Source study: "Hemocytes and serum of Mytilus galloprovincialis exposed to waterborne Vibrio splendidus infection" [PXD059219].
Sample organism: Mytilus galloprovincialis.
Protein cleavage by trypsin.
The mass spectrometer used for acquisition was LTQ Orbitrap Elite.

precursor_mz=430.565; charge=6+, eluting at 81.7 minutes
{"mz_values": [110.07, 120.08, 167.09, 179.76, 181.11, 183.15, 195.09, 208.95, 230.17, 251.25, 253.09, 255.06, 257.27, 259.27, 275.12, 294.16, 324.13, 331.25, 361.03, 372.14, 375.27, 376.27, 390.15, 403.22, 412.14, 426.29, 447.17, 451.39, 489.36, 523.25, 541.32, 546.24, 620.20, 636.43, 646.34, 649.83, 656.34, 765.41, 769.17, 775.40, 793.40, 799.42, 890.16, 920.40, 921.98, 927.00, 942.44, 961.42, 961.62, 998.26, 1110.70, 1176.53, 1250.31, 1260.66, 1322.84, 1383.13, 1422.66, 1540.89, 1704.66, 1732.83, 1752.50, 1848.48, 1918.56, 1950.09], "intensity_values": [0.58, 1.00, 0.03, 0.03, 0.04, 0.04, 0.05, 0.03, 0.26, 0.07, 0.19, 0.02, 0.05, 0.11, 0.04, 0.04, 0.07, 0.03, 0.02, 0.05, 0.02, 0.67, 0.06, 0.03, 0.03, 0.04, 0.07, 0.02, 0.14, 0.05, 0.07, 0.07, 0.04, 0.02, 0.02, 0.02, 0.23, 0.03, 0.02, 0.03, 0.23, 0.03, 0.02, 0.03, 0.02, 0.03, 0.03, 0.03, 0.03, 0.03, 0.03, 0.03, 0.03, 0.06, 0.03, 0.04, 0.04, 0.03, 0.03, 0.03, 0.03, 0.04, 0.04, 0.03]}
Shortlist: {"(tmt)-PVDDHHDAPIVGHHDAFLK(tmt)": "90%"}
Modifications: a TMT 6/10/11-plex tag on the N-terminus and a TMT 6/10/11-plex tag on K19
Calculated monoisotopic mass: 2577.3494 Da
Cleavages seen: 8 of 18
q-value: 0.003
Residues the ladder does not order: P1-V2, H6-D7, A8-A16
What each peak is: 376.27 = y1, 489.36 = y2, 636.43 = y3, 426.29 = b2, 541.32 = b3, 656.34 = b4, 793.40 = b5, 523.25 = b7^2+, 775.40 = b5-18, 765.41 = a5, 167.09 = internal-GH-28, 195.09 = internal-GH, 253.09 = internal-DH, 275.12 = internal-HH, 294.16 = internal-VGH, 324.13 = internal-HDA, 390.15 = internal-DHH, 447.17 = internal-GHHD, 110.07 = imm H, 120.08 = imm F, 230.17 = cleaved tag